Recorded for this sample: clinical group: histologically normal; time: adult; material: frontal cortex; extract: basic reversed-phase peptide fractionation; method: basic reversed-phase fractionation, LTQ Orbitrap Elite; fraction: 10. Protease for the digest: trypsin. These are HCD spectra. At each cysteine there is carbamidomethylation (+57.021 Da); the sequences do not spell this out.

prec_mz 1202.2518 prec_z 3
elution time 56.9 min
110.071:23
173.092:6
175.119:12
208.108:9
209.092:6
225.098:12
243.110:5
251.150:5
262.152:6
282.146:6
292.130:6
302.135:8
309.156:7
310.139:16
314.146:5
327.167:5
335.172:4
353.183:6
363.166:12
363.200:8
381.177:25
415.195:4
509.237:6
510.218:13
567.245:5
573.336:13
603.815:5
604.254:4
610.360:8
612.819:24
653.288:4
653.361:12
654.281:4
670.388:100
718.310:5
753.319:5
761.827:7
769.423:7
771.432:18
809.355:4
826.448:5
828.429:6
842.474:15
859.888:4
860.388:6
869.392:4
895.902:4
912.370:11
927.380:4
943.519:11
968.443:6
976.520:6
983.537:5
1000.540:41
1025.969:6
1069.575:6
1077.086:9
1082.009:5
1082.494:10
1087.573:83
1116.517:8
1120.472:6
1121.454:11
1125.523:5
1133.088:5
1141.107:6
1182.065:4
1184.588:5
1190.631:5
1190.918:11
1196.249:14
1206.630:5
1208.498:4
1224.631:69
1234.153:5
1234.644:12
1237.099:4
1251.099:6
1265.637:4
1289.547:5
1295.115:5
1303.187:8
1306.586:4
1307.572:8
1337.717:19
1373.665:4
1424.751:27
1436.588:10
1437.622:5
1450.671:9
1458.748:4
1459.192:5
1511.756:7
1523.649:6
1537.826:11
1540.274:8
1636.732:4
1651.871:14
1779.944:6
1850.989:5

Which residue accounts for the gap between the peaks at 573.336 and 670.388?
The step is 97.052; proline (P) has residue mass 97.053 and matches it.

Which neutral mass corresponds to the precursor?
3603.734 Da, obtained as 3 × (m/z − 1.00728).

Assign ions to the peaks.
110.071 (immonium H); 173.092 (internal-TA); 175.119 (y1); 208.108 (b2-H2O); 209.092 (b2-NH3); 225.098 (internal-HS); 243.110 (internal-QN); 251.150 (internal-LH); 262.152 (y2); 302.135 (internal-TAE); 309.156 (b3-H2O); 310.139 (b3-NH3); 314.146 (internal-AQN); 327.167 (b3); 363.200 (y3); 381.177 (b4-NH3); 415.195 (internal-TAQN); 509.237 (b5-H2O); 510.218 (b5-NH3); 567.245 (b6-NH3); 573.336 (y5); 603.815 (y12-H2O^2); 604.254 (b13-H2O^2); 612.819 (y12^2); 653.288 (b7-H2O); 653.361 (y6-NH3); 654.281 (b7-NH3); 670.388 (y6); 718.310 (b15-H2O^2); 761.827 (b16-H2O^2); 769.423 (y15^2); 771.432 (y7); 826.448 (y16^2); 842.474 (y8); 869.392 (b18-NH3^2); 912.370 (b10-H2O); 943.519 (y9); 968.443 (b20-H2O^2); 976.520 (y19^2); 1000.540 (y10); 1025.969 (b21-NH3^2); 1069.575 (y11-H2O); 1082.009 (b22-H2O^2); 1082.494 (b22-NH3^2); 1087.573 (y11); 1120.472 (b12-H2O); 1121.454 (b12-NH3); 1125.523 (b23-H2O^2); 1141.107 (y22^2); 1182.065 (b24-H2O^2); 1190.631 (y23^2); 1196.249 (p-H2O^3); 1206.630 (y12-H2O); 1208.498 (b13-NH3); 1224.631 (y12); 1234.153 (y24^2); 1234.644 (y24^2 iso1); 1251.099 (b25-NH3^2); 1306.586 (b14-H2O); 1307.572 (b14-NH3); 1337.717 (y13); 1424.751 (y14); 1436.588 (b15-NH3); 1458.748 (y29-H2O^2); 1459.192 (b30-H2O^2); 1523.649 (b16-NH3); 1537.826 (y15); 1636.732 (b17-NH3); 1651.871 (y16); 1779.944 (y17); 1850.989 (y18)

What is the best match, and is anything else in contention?
QPTAEGSGSDAHSVESLTAQNLSLHSGTATPPLTSR
Probability: 99%

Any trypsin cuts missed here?
None.

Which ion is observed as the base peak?
At m/z 670.388: y6, corresponding to the last 6 residues (PPLTSR), charge 1+.

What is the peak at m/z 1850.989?
Peak m/z 1850.989 -> y18: the last 18 residues (AQNLSLHSGTATPPLTSR), charge 1+.

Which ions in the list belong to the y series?
y1, y2, y3, y5, y6, y7, y8, y9, y10, y11, y12, y13, y14, y15, y16, y17, y18, y19, y22, y23 and y24.